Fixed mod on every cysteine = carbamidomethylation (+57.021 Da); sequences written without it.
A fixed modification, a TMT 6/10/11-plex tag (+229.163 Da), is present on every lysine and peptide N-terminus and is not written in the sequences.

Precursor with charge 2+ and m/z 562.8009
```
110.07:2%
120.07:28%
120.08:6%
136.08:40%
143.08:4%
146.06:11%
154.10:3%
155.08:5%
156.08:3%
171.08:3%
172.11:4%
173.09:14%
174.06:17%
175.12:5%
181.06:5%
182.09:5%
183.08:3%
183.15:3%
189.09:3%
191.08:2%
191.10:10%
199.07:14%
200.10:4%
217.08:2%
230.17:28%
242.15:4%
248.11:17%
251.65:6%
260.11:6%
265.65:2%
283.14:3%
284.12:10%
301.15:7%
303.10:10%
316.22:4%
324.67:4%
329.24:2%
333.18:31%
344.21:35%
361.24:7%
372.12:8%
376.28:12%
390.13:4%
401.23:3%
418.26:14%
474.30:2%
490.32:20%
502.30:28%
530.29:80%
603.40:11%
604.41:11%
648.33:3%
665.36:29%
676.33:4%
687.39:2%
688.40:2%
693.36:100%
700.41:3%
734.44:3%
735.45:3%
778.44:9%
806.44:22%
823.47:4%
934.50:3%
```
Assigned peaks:
120.07	y(1) +T
191.10	y(2) +A
344.21	b(1) +N
530.29	b(2) +W
693.36	b(3) +Y
806.44	b(4) +I
934.50	b(5) +Q
173.09	y(2)-18
301.15	y(3)-18
676.33	b(3)-17
316.22	a(1)
502.30	a(2)
665.36	a(3)
778.44	a(4)
172.11	int. QA-28
200.10	int. QA
242.15	int. IQ
136.08	Y immonium
230.17	tag ion
Putative IDs:
  NWYIQAT - confident
Modifications: only the fixed ones; Theoretical neutral mass: 1123.5865 Da; Precursor error: +0.7 ppm; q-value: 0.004; Termini: one end was not made by the enzyme; Order not shown by the fragments: none

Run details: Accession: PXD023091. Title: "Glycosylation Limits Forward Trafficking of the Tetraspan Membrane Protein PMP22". Organism of origin: Homo sapiens. Recorded for this sample: strain: HEK293; material: cell lysate; treatment: anti-myc co-immunoprecipitation (PMP22 bait); extract: anti-myc immunoprecipitate; method: TMT 6-plex, MudPIT LC-MS/MS. The digest was prepared with trypsin. The method of fragmentation was HCD.